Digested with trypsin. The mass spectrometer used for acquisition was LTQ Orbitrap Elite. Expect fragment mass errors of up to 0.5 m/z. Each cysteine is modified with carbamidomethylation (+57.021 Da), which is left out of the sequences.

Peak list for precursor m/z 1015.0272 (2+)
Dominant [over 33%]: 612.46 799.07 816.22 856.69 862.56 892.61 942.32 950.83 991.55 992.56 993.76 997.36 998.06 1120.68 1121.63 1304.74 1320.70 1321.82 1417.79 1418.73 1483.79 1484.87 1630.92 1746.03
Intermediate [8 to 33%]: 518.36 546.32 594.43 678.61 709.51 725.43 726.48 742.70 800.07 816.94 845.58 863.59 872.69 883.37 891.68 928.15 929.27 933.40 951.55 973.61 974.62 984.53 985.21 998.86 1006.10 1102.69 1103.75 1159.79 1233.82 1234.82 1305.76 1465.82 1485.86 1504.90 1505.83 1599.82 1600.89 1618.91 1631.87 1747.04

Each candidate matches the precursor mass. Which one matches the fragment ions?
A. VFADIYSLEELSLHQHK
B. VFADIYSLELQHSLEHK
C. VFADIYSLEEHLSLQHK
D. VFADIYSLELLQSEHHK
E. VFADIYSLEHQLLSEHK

VFADIYSLEEHLSLQHK, listed as C. In terms of matched b and y ions, the counts are 14 for A, 13 for B, 19 for C, 13 for D and 14 for E.

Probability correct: 99%
Fragment matches: a5+ at 518.36, b5+ at 546.32, y5-H2O+ at 594.43, y5+ at 612.46, b6+ at 709.51, y6+ at 725.43, y12++ at 742.70, y13++ at 799.07, y7-NH3+ at 845.58, y14++ at 856.69, y7+ at 862.56, y7+ 13C at 863.59, y8-H2O+ at 973.61, y8+ at 991.55, y8+ 13C at 992.56, precursor-H2O++ at 1006.10, y9-H2O+ at 1102.69, y9-H2O+ 13C at 1103.75, y9+ at 1120.68, y9+ 13C at 1121.63, y10+ at 1233.82, y10+ 13C at 1234.82, b11+ at 1304.74, b11+ 13C at 1305.76, y11+ at 1320.70, y11+ 13C at 1321.82, b12+ at 1417.79, b12+ 13C at 1418.73, y12-H2O+ at 1465.82, y12+ at 1483.79, y12+ 13C at 1484.87, b13+ at 1504.90, b13+ 13C at 1505.83, b14-H2O+ at 1599.82, b14-H2O+ 13C at 1600.89, b15+ at 1746.03, b15+ 13C at 1747.04